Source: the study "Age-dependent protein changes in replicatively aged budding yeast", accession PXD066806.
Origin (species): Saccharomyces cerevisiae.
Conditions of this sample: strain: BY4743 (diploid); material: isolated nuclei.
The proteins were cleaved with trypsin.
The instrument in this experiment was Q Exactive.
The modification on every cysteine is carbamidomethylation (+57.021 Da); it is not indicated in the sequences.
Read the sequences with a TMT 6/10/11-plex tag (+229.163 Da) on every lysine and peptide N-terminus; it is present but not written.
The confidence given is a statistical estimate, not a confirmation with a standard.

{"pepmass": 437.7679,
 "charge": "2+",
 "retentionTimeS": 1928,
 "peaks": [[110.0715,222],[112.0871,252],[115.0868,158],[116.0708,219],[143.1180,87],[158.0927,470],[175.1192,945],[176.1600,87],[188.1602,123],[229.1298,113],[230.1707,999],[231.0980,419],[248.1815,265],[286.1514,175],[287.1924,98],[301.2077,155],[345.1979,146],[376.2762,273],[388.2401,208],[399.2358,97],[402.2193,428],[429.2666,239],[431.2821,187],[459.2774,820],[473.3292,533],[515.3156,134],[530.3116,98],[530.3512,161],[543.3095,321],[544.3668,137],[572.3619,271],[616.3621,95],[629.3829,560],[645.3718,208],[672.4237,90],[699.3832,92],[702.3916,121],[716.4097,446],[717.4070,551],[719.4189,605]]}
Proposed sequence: GTAIGAR
Confidence: 99%
Mods: only the fixed ones
Molecular formula: C34[13C]4H68N11[15N]O11
Theoretical neutral mass: 873.5235 Da
Mass error: -2.6 ppm
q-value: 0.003
Taxon: Saccharomyces cerevisiae
Interpreted peaks: 175.12 -> y1 +R; 287.19 -> b1 +G; 388.24 -> b2 +T; 459.28 -> b3 +A; 572.36 -> b4 +I; 629.38 -> b5 +G; 158.09 -> y1-NH3; 229.13 -> y2-NH3; 286.15 -> y3-NH3; 399.24 -> y4-NH3; 431.28 -> a3; 544.37 -> a4; 112.09 -> R-NH3 immonium; 230.17 -> cleaved tag